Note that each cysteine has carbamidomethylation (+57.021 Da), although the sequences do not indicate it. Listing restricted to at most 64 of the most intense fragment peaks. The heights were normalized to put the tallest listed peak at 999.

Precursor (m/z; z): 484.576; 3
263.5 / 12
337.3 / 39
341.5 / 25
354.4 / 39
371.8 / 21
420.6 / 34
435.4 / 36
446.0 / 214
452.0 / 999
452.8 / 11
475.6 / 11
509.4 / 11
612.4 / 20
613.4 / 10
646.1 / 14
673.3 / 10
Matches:
* KSGEPLS(ph)PTQTVK	strong, 90%
Formula: C59H103N16O24P
Monoisotopic mass: 1450.7069 Da
Share of listed intensity explained: 76%
Bonds covered: 2 of 12
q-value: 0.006
From protein: Acrosomal protein KIAA1210 (Kiaa1210, E9Q0C6)
Residues whose order the peaks leave open: K1-L6, P8-K13
Interpreted peaks:
263.5 / 12 [?]
337.3 / 39 [y6^2]
341.5 / 25 [b7-98^2]
354.4 / 39 [?]
371.8 / 21 [y7-98^2]
420.6 / 34 [y7^2]
435.4 / 36 [?]
446.0 / 214 [?]
452.0 / 999 [precursor-98^3]
452.8 / 11 [?]
475.6 / 11 [?]
509.4 / 11 [?]
612.4 / 20 [b6]
613.4 / 10 [?]
646.1 / 14 [?]
673.3 / 10 [?]

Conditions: Species sampled: Mus musculus. Sample conditions: run type: fraction series; material: testis; extract: phosphopeptides, SCX-IMAC enrichment; fraction: 10. For digestion, trypsin was used. The mass spectrometer used was LTQ Orbitrap, with CID as the fragmentation method. Fragment m/z values are accurate only to about 0.5.